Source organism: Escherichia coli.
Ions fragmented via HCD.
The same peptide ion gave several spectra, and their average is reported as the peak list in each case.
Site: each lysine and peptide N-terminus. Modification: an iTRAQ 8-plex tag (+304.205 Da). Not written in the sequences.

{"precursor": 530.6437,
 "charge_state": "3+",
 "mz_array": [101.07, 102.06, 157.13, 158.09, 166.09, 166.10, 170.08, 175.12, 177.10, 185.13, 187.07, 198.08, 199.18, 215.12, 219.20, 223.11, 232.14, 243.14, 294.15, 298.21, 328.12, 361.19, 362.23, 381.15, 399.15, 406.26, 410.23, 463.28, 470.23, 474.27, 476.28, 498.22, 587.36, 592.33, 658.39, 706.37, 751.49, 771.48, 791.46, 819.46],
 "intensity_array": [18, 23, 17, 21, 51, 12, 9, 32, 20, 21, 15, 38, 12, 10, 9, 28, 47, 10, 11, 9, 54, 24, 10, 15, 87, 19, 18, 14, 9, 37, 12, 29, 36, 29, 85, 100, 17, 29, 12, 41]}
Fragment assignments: b4 at 706.37 | y6 at 658.39 | y2 at 232.14 | b5 at 819.46 | y4 at 474.27 | y5 at 587.36 | y1 at 175.12 | y7 at 771.48 | b3 at 592.33 | y3 at 361.19 | imm(E) at 102.06 | y1-NH3 at 158.09 | int. LA at 185.13 | b1 at 406.26 | int. LA-CO at 157.13 | int. GE at 187.07 | b2 at 463.28 | a5 at 791.46 | y2-NH3 at 215.12 | int. LE at 243.14 | int. LLA at 298.21
Top candidate: TGENLLALLEGR, secure, 99%
Modified residues: only the fixed ones; Molecular formula: C62[13C]7H120N19[15N]O22; Theoretical neutral mass: 1588.9091 Da; Share of listed intensity explained: 58%; Organism: Escherichia coli; Order taken from the database: none